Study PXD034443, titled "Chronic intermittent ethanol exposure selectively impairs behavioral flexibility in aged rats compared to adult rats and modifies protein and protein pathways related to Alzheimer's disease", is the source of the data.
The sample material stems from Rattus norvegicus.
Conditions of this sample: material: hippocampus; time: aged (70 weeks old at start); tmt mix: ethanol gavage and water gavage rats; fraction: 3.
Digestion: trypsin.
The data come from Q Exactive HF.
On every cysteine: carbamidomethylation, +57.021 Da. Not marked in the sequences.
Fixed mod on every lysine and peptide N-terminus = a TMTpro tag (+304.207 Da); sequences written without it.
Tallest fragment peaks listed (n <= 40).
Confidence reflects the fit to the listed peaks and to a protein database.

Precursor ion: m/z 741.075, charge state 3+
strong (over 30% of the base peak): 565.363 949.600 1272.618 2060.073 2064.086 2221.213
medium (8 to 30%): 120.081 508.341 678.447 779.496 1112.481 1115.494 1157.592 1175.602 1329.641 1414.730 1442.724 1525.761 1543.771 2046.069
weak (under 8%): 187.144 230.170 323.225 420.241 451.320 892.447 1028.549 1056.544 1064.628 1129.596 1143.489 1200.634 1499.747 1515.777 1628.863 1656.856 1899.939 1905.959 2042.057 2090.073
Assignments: 1272.618 = b8; 2221.213 = parent; 565.363 = y3; 949.600 = y7; 1525.761 = b11-H2O; 678.447 = y4; 1329.641 = b9; 1543.771 = b11; 1414.730 = a10; 1442.724 = b10; 779.496 = y5; 120.081 = immonium F; 508.341 = y2; 1157.592 = b7; 451.320 = y1; 892.447 = b5-NH3; 1656.856 = b12; 1028.549 = a6; 1129.596 = a7; 1515.777 = a11; 1056.544 = b6; 1628.863 = y13-NH3; 1064.628 = y8; 420.241 = b1
Top candidate: DREGFFTN[Deamidated]GLTLGGK
Chance of being right: 99%
Alternatives: nothing close
Mods: deamidation on N8
Formula: C87[13C]14H159N21[15N]4O30
Explained intensity: 64%
Protein match: Profilin-2 (Pfn2, Q9EPC6)
Position in protein: 55-69
Measured neutral mass: 2220.203 Da
Order not fixed by the main ion series: R2-F6